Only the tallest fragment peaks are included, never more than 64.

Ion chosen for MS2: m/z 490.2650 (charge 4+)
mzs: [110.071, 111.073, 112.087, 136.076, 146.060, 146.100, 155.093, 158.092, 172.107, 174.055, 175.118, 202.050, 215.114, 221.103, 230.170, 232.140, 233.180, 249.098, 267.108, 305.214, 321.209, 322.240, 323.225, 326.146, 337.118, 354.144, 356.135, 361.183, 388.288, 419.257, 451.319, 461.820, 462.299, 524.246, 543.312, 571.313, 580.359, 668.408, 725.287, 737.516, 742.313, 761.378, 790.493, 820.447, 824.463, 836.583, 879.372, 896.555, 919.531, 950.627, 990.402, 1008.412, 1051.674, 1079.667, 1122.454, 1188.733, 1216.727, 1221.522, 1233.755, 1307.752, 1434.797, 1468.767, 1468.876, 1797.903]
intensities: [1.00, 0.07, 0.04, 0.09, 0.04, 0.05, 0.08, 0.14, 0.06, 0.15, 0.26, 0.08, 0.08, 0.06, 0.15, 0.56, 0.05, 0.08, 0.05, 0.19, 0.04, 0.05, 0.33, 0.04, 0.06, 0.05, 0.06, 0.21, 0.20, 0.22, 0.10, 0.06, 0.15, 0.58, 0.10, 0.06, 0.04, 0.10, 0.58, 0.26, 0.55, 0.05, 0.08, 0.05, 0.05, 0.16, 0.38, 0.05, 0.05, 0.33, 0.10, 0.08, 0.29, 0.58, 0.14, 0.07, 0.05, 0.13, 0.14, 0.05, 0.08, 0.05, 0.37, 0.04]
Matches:
1) (tmtpro)-K(tmtpro)VNEHW(diox)YEGR (probable)
Molecular formula: C75[13C]14H134N20[15N]4O25; Bonds covered: 9 of 9; Protein: Vinexin (Sorbs3, Q9R1Z8); Position in protein: 550-559; Measured neutral mass: 1957.031 Da
Peak assignments: {"110.071": "Imm-H", "111.073": "Imm-H isotope", "112.087": "Imm-R-NH3", "136.076": "Imm-Y", "158.092": "y1-NH3", "175.118": "y1", "215.114": "y2-NH3", "232.140": "y2", "249.098": "internal EH-H2O", "267.108": "internal EH", "305.214": "intact tag", "356.135": "internal HW(diox)", "361.183": "y3", "524.246": "y4", "725.287": "y5-NH3", "737.516": "b1", "742.313": "y5", "836.583": "b2", "879.372": "y6", "950.627": "b3", "990.402": "y7-H2O", "1008.412": "y7", "1051.674": "a4", "1079.667": "b4", "1122.454": "y8", "1188.733": "a5", "1216.727": "b5", "1221.522": "y9", "1434.797": "b6"}

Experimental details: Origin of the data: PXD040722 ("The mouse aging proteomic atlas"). Sample organism: Mus musculus. Sample conditions: strain: C57BL/6J; genotype: wild type; mixed in run: ages 6, 15, 24 and 30 months. Enzyme used for proteolysis: trypsin. The measurements were made on Orbitrap Fusion Lumos.